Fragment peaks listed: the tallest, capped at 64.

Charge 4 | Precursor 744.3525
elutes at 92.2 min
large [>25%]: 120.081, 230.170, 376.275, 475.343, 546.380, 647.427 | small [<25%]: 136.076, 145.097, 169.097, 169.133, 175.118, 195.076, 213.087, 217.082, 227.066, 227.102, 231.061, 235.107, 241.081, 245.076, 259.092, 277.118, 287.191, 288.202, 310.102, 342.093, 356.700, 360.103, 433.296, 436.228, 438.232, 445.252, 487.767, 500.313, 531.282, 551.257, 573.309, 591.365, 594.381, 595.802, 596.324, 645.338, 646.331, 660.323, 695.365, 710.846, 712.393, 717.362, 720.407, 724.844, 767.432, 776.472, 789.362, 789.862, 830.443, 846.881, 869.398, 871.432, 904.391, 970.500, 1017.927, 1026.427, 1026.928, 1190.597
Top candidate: (tmt)-NRPDYVSEEEEDDEDFETAVK(tmt)
Assignment confidence: confident, 99%
Modifications: a TMT 6/10/11-plex tag on the N-terminus and a TMT 6/10/11-plex tag on K21 | Molecular formula: C121[13C]8H194N28[15N]2O50 | Calculated monoisotopic mass: 2973.3769 Da | Precursor mass error: +1.3 ppm | Bonds covered: 17 of 20 | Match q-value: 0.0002 | Residues whose order the peaks leave open: N1-R2, P3-D4, E14-D15
Fragment assignments: 120.081 [F immonium] | 136.076 [Y immonium] | 213.087 [int. PD] | 217.082 [int. SE] | 227.066 [int. ED-H2O] | 230.170 [intact tag] | 231.061 [int. DD] | 241.081 [int. EE-H2O] | 245.076 [int. ED] | 259.092 [int. EE] | 277.118 [int. FE] | 342.093 [int. EDD-H2O] | 356.700 [b4++] | 360.103 [int. EDD] | 376.275 [y1] | 438.232 [b5++] | 475.343 [y2] | 487.767 [b6++] | 500.313 [b2] | 531.282 [b7++] | 546.380 [y3] | 595.802 [b8++] | 647.427 [y4] | 660.323 [b9++] | 695.365 [b4-NH3] | 712.393 [b4] | 724.844 [b10++] | 776.472 [y5] | 789.362 [b11++] | 789.862 [b11++ 13C] | 846.881 [b12++] | 904.391 [b13++] | 1026.427 [b15++] | 1026.928 [b15++ 13C] | 1190.597 [b8]

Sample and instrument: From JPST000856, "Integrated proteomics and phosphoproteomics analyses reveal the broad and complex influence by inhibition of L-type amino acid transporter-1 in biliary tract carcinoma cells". organism=Homo sapiens. Protease for the digest: trypsin. Acquisition instrument: Q Exactive.